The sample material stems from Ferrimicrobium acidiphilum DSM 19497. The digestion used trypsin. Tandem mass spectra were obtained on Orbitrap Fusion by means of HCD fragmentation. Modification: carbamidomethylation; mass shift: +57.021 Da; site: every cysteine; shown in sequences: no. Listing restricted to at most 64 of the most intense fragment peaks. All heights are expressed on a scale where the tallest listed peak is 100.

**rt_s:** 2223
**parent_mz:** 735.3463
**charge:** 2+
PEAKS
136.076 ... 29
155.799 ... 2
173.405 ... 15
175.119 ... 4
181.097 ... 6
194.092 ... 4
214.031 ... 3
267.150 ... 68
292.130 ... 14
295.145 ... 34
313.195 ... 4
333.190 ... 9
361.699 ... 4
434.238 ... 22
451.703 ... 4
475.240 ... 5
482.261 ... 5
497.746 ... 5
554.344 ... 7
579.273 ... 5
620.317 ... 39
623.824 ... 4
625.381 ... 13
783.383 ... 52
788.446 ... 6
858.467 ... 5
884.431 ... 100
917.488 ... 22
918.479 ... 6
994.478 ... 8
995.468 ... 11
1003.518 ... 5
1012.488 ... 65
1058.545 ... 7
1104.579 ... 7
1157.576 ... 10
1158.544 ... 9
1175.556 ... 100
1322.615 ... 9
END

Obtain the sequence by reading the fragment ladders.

The precursor ion at m/z 735.3463 carries charge 2+, so its neutral mass is 1468.678 Da.

y ions, from the C-terminus, starting at water plus a proton (19.018):
y1 175.119: +156.101 = R
y3 333.190: +158.071 = possibly A + S, or G + T (order not shown)
y4 434.238: +101.048 = T
y5 620.317: +186.079 = W
y6 783.383: +163.066 = Y
y7 884.431: +101.048 = T
y8 1012.488: +128.057 = Q
y9 1175.556: +163.068 = Y
y10 1322.615: +147.059 = F
From the final y ion to the full peptide (MH+): 147.07 = F

So far the sequence reads FFYQTYWT[158.071 Da]R, with masses in place of the unread parts.

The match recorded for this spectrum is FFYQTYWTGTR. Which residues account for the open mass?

GT accounts for the 158.071 gap (calc. 158.069).
Total: 1468.678 Da calculated, 1468.678 Da from the precursor.

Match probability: 99%
Annotated peaks:
  136.076 imm. Y
  175.119 y1
  267.150 a2
  292.130 internal YQ
  295.145 b2
  333.190 y3
  434.238 y4
  497.746 y8-H2O^2+
  579.273 y9-H2O^2+
  620.317 y5
  783.383 y6
  884.431 y7
  994.478 y8-H2O
  995.468 y8-NH3
  1012.488 y8
  1175.556 y9
  1322.615 y10